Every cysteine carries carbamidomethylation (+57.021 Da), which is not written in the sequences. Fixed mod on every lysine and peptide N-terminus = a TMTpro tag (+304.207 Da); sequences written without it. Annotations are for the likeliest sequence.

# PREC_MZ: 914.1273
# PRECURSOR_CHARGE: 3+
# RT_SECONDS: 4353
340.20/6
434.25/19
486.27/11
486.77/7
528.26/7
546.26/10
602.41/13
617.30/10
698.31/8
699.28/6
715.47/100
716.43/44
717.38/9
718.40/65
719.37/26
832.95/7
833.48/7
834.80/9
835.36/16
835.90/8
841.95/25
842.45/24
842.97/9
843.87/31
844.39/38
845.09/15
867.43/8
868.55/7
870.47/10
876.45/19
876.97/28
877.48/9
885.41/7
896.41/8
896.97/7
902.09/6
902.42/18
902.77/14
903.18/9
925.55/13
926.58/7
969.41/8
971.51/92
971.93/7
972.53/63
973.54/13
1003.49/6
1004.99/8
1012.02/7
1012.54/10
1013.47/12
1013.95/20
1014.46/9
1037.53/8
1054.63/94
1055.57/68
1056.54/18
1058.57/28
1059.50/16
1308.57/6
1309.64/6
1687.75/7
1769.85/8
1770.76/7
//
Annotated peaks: y5 546.26, y6 617.30, y7 718.40, y10 971.51, y10^2 486.27, y11 1058.57, y18^2 843.87, y21^2 1013.95, b1 434.25, b3 602.41, b4 715.47, b6 925.55, b7 1054.63, b14^2 841.95, b15 1769.85, b15^2 885.41, b18^2 1012.02, y5-H2O 528.26, b14-H2O^2 832.95, b15-H2O^2 876.45, y18-NH3^2 or y18-H2O^2 835.36, b4 isotope 716.43, y7 isotope 719.37, b6 isotope 926.58, b7 isotope 1055.57, y11 isotope 1059.50, b15 isotope 1770.76
ID: EPALPLEPDSGGNTSPGVTANGEAR, probability 0.90
PTMs: only the fixed ones
Calculated mass: 2739.3636 Da
Precursor error: -1.3 ppm
Intensity explained: 63%
Protein: Rho guanine nucleotide exchange factor 2 (ARHGEF2, Q92974)
Protein's organism: Homo sapiens
Precursor neutral mass: 2739.360 Da
Order not shown by the fragments: P2-A3, P5-L6, P8-T14, P16-V18, N21-R25

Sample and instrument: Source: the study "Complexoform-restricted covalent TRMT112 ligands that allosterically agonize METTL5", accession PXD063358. Sample source (organism): Homo sapiens. Sample conditions: strain: Ramos; material: cells; extract: streptavidin enrichment of probe-labelled proteins (protein-directed ABPP); method: TMT multiplex, MS3, Orbitrap; multiplexed conditions: DMSO or competitors FWG-1A, FWG-1B, FWG-2A, FWG-2B (50 µM, 3 h) followed by alkyne probes FWG-3A, FWG-3B, FWG-4A, FWG-4B (10 µM, 1 h); fraction: 04. Protease used: trypsin. The technique used to fragment the peptides was CID. Low-resolution MS/MS; allow 0.5 m/z on fragment masses.